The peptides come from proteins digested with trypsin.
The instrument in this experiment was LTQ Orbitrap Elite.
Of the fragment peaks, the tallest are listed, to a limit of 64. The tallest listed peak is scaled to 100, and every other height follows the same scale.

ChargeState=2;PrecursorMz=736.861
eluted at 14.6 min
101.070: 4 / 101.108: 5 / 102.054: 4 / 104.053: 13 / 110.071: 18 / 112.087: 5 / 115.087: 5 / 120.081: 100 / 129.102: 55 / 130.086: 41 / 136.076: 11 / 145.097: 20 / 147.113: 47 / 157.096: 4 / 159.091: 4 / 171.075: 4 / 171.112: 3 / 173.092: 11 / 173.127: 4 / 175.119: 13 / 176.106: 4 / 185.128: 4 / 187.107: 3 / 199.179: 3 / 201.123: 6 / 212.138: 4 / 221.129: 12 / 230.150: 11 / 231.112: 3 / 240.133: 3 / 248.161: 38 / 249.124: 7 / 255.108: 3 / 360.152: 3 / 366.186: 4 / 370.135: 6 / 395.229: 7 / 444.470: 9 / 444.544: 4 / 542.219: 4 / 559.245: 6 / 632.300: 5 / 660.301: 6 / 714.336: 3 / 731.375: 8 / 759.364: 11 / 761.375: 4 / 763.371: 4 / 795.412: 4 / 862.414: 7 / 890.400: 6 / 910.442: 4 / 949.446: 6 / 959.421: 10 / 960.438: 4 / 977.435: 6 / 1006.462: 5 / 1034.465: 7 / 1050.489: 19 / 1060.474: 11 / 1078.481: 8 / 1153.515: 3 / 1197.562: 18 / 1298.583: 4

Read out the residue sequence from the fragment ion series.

The neutral mass of the precursor (m/z 736.861, 2+) is 1471.707 Da.

From the C-terminus, the y series, with water plus one proton (19.018) as its origin:
y1 147.113: +128.095 = K
y2 248.161: +101.048 = T
y3 395.229: +147.068 = F
What remains between the final y ion and the whole peptide (MH+)? 1077.49 = an unassigned stretch

Starting from a proton (1.007), the b series reads from the N-terminus:
b2 173.092: +172.085 = a gap (could be A + T, in either order)
b? 559.245: +386.153 = an unassigned stretch
b? 660.301: +101.056 = T
b? 759.364: +99.063 = V
b? 890.400: +131.036 = M
b? 977.435: +87.035 = S
b? 1078.481: +101.046 = T
Gap between the last b ion and the whole peptide (MH+, less water): 376.22 = an unassigned stretch

These steps get as far as [gap 172.085][gap 386.153]TVMSTFTK, leaving the gaps open.

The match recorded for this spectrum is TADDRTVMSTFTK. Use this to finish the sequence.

172.085 Da is TA, whose residues add up to 172.085.
386.153 Da is DDR, whose residues add up to 386.155.
The whole peptide comes to 1471.698 Da, against 1471.707 measured.

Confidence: secure, 98%
What each peak is:
101.108  Imm-K
104.053  Imm-M
112.087  Imm-R-NH3
120.081  Imm-F
129.102  y1-H2O+
130.086  y1-NH3+
145.097  a2+
147.113  y1+
173.092  b2+
173.127  internal TV-CO
201.123  internal TV
221.129  internal TF-CO
230.150  y2-H2O+
231.112  internal TF-H2O
248.161  y2+
249.124  internal TF
395.229  y3+
542.219  b5-NH3+
559.245  b5+
632.300  a6+
660.301  b6+
759.364  b7+
795.412  y7-H2O+
862.414  a8+
890.400  b8+
949.446  a9+
959.421  b9-H2O+
977.435  b9+
1050.489  a10+
1060.474  b10-H2O+
1078.481  b10+